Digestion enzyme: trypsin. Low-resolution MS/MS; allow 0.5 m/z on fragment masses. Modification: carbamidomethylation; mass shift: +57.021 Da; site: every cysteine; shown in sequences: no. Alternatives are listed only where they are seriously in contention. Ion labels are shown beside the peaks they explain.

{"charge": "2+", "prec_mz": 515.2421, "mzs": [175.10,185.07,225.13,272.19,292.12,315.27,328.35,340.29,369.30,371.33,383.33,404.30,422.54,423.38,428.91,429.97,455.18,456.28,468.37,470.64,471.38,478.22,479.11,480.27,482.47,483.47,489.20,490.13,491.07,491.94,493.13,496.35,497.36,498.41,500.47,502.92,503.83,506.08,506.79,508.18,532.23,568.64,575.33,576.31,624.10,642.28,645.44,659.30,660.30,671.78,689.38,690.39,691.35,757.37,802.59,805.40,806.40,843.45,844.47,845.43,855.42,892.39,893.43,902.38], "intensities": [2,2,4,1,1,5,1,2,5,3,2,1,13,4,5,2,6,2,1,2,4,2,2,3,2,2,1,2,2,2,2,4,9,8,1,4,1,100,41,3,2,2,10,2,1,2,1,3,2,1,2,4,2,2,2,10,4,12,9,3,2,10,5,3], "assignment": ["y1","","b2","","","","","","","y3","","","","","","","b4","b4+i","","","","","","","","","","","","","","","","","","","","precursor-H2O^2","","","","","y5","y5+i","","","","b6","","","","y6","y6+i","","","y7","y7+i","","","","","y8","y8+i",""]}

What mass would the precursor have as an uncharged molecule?
The neutral mass is 1028.470 Da, from (m/z − 1.00728) × 2.

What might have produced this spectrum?
HSDDGFPVR
Certainty: very strong

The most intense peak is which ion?
Ion: precursor-H2O^2. m/z: 506.08. Corresponds to the whole peptide after loss of water.

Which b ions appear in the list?
b2, b4 and b6.

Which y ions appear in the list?
y1, y3, y5, y6, y7 and y8.

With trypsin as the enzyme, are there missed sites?
Zero.